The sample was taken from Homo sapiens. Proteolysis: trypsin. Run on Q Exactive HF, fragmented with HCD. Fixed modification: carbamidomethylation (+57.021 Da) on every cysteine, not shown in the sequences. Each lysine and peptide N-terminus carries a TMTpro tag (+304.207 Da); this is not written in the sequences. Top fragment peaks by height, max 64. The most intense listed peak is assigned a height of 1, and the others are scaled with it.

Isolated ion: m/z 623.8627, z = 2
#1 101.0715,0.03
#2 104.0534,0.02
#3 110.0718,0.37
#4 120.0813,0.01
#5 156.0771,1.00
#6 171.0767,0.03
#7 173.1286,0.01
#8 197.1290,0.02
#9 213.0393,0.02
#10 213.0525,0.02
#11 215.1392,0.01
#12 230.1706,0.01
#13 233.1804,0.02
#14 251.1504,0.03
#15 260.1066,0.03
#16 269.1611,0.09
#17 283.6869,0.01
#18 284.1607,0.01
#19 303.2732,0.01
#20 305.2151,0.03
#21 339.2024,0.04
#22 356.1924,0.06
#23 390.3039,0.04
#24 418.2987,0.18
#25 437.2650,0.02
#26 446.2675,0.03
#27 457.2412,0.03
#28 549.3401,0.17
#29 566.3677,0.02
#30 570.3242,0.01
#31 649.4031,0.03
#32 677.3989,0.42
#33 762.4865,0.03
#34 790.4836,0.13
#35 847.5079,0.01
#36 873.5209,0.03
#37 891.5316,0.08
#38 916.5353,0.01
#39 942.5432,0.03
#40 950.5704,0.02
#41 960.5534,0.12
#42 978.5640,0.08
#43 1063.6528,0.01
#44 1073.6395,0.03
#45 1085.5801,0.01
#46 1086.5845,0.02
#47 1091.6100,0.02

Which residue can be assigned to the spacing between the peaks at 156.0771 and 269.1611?
The observed gap, 113.0840, agrees with the residue mass of leucine or isoleucine (L/I), 113.0841.

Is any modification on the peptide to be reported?
No reportable modification.

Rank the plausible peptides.
LMQITSLH
Confidence: confident
Next best: -

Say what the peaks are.
immonium Q: 101.07
immonium M: 104.05
immonium H: 110.07
y1: 156.08
internal-IT-18: 197.13
internal-IT: 215.14
y2-18: 251.15
internal-MQ: 260.11
y2: 269.16
whole tag: 305.22
y3: 356.19
a1: 390.30
b1: 418.30
y4: 457.24
b2: 549.34
y5: 570.32
a3: 649.40
b3: 677.40
a4: 762.49
b4: 790.48
b5-18: 873.52
b5: 891.53
a6: 950.57
b6-18: 960.55
b6: 978.56
b7-18: 1073.64

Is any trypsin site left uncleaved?
None present.

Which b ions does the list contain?
b1, b2, b3, b4, b5 and b6.

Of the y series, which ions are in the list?
y1, y2, y3, y4 and y5.

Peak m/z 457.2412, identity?
The ion observed at m/z 457.2412 is y4. It represents the last 4 residues (TSLH), charge 1+.